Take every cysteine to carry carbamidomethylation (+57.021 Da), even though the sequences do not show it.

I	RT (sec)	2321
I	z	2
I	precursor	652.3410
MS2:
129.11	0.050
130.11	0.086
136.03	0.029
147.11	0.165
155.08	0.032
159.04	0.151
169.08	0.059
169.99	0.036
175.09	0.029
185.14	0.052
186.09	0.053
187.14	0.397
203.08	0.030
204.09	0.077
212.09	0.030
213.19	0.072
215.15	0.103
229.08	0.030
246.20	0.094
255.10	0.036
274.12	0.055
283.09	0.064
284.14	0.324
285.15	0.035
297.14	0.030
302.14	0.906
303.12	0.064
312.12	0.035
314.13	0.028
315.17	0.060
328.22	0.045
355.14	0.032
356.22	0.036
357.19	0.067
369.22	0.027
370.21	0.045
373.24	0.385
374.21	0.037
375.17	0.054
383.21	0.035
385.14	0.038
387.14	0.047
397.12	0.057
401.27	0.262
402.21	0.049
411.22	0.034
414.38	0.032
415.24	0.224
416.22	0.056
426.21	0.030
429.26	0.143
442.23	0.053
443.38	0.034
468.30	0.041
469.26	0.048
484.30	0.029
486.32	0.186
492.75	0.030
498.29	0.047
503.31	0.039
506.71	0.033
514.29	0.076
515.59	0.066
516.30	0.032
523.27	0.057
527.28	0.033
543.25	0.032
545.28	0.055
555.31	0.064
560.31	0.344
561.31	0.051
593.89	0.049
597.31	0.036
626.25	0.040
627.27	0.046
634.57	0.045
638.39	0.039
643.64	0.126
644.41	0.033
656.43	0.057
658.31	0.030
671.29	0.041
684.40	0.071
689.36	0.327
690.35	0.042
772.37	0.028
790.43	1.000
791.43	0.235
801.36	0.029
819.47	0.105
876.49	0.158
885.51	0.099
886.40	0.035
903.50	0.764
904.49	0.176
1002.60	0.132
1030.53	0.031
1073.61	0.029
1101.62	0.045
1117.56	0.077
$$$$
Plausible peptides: {"VSDVLTEGQEVK": 0.99}
Chemical formula: C55H94N14O22
Calculated mass: 1302.6667 Da
Precursor mass error: +0.6 ppm
Residues whose order the peaks leave open: V1-S2
Annotated peaks:
129.11 → y1-H2O
130.11 → y1-NH3
147.11 → y1
159.04 → a2
169.08 → b2-H2O
187.14 → b2
246.20 → y2
274.12 → a3
284.14 → b3-H2O
302.14 → b3
357.19 → y3-H2O
373.24 → a4
375.17 → y3
383.21 → b4-H2O
401.27 → b4
402.21 → b4 M+1
486.32 → a5 or y4-NH3
503.31 → y4
514.29 → b5
543.25 → y5-NH3
560.31 → y5
561.31 → y5 M+1
597.31 → b6-H2O
643.64 → parent-H2O++
689.36 → y6
690.35 → y6 M+1
772.37 → y7-H2O
790.43 → y7
791.43 → y7 M+1
801.36 → b8
885.51 → y8-H2O
903.50 → y8
904.49 → y8 M+1
1002.60 → y9
1030.53 → a10
1117.56 → y10

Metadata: Species in the dataset: Rhizobium sp. Leaf68 and Sphingomonas sp. Leaf257. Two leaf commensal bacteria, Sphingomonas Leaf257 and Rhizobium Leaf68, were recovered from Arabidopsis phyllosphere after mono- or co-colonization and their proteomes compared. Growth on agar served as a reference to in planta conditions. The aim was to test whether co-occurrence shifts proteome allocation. The peptides come from proteins digested with trypsin. The spectra come from Orbitrap Fusion, and fragmentation was by HCD. Fragment masses are of low resolution, good to about 0.5 m/z.